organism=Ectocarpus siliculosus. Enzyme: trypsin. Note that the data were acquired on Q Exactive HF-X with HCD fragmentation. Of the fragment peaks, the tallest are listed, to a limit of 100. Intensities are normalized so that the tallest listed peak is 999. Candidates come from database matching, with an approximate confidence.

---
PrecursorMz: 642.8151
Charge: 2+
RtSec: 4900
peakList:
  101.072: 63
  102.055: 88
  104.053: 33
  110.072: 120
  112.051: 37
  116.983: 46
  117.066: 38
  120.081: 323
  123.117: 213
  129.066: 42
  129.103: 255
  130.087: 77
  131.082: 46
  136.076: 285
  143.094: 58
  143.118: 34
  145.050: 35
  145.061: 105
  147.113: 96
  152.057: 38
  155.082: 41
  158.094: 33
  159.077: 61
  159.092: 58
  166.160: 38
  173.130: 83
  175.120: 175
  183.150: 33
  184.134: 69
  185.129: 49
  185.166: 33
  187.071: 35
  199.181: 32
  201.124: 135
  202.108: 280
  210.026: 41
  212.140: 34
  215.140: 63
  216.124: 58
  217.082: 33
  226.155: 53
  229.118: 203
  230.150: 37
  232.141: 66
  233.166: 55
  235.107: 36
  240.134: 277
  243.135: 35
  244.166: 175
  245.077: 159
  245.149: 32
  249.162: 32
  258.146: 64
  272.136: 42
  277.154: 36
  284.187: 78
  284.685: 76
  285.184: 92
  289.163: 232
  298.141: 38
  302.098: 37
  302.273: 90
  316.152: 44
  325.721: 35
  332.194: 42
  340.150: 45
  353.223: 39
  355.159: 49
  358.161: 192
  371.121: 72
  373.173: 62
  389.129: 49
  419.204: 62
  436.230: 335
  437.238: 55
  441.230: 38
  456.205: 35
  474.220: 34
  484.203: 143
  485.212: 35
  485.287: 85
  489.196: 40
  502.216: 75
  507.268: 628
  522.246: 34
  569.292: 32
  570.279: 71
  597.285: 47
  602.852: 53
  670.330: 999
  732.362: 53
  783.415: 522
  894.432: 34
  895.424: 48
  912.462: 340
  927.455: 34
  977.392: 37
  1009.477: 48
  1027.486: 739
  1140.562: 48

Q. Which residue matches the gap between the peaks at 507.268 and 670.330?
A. The two peaks differ by 163.062; this matches tyrosine (Y), residue mass 163.063.

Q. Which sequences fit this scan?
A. GSIDELYAFGGR
Confidence: 99%

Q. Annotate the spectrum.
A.
102.055: immonium E
117.066: a2
120.081: immonium F
136.076: immonium Y
145.061: b2
158.094: y1-NH3
173.130: internal SI-CO
175.120: y1
201.124: internal SI
215.140: internal EL-CO
217.082: internal DE-CO
229.118: internal ID
230.150: a3
232.141: y2
235.107: internal YA
240.134: b3-H2O
243.135: internal EL
245.077: internal DE
249.162: internal LY-CO
258.146: b3
272.136: y3-NH3
277.154: internal LY
289.163: y3
298.141: internal SID-H2O
316.152: internal SID
340.150: internal IDE-H2O
355.159: b4-H2O
358.161: internal IDE
373.173: b4
419.204: y4-NH3
436.230: y4
474.220: a5
484.203: b5-H2O
502.216: b5
507.268: y5
597.285: b6-H2O
670.330: y6
783.415: y7
895.424: y8-NH3
912.462: y8
1009.477: y9-H2O
1027.486: y9
1140.562: y10